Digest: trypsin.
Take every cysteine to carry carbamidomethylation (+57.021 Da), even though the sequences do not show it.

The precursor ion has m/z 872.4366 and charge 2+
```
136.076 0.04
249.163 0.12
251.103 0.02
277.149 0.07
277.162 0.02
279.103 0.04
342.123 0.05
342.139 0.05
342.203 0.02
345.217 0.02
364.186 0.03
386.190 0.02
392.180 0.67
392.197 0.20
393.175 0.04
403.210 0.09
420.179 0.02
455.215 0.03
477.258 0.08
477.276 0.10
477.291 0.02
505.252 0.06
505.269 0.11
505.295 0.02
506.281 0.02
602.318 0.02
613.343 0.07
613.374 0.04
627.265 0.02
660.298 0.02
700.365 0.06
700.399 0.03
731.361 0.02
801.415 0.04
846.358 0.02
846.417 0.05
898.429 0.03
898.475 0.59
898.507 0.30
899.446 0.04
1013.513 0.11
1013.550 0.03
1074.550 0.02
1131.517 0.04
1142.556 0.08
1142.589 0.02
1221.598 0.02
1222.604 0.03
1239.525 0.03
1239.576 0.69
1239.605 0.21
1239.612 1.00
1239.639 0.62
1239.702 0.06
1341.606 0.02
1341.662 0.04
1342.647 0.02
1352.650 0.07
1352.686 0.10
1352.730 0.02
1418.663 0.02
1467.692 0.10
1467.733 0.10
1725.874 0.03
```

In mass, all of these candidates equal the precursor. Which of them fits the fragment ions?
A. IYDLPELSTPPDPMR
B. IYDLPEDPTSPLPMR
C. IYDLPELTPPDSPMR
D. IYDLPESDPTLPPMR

B: IYDLPEDPTSPLPMR.

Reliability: firm, 99%
Annotated peaks: 403.21 -> y3; 613.34 -> y5; 801.42 -> y7; 898.48 -> y8; 1013.51 -> y9; 1142.56 -> y10; 1239.61 -> y11; 1352.69 -> y12; 1467.73 -> y13; 392.18 -> b3; 505.27 -> b4; 602.32 -> b5; 731.36 -> b6; 1131.52 -> b10; 1341.66 -> b12; 386.19 -> y3-17; 1221.60 -> y11-18; 249.16 -> a2; 364.19 -> a3; 455.22 -> DLPE internal; 627.27 -> PEDPTS internal; 136.08 -> immonium Y; 1222.60 -> y11-18 13C